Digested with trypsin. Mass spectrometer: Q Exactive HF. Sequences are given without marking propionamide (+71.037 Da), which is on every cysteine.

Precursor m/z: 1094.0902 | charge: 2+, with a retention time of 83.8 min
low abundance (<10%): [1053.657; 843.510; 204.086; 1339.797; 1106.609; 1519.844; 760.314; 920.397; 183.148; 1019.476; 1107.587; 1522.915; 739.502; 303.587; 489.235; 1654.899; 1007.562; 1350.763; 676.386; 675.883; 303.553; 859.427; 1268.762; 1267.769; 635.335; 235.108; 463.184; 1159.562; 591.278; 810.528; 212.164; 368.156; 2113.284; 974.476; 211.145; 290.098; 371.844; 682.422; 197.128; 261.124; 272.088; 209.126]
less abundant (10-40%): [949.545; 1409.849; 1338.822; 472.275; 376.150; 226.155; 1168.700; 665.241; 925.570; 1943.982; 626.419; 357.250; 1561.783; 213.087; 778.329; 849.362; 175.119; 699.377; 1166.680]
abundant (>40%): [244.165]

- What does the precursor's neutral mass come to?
  The neutral mass is 2186.166 Da, from (m/z − 1.00728) × 2.

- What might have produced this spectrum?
  SSDPDYLAAVDKWLGVLLPK
Posterior probability: 99%

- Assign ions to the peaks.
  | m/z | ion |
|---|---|
| 183.15 | int. LP-CO |
| 211.15 | int. LP |
| 213.09 | int. DP |
| 226.16 | y2-H2O+ |
| 244.17 | y2+ |
| 272.09 | b3-H2O+ |
| 290.10 | b3+ |
| 357.25 | y3+ |
| 376.15 | int. PDY |
| 489.24 | int. PDYL |
| 626.42 | y6+ |
| 665.24 | b6+ |
| 739.50 | y7+ |
| 760.31 | b7-H2O+ |
| 778.33 | b7+ |
| 843.51 | y15++ |
| 849.36 | b8+ |
| 859.43 | b16++ |
| 920.40 | b9+ |
| 925.57 | y8+ |
| 949.55 | y17++ |
| 1019.48 | b10+ |
| 1168.70 | y10+ |
| 1267.77 | y11+ |
| 1268.76 | y11+ M+1 |
| 1338.82 | y12+ |
| 1409.85 | y13+ |
| 1522.92 | y14+ |
| 1561.78 | b14+ |
| 1943.98 | b18+ |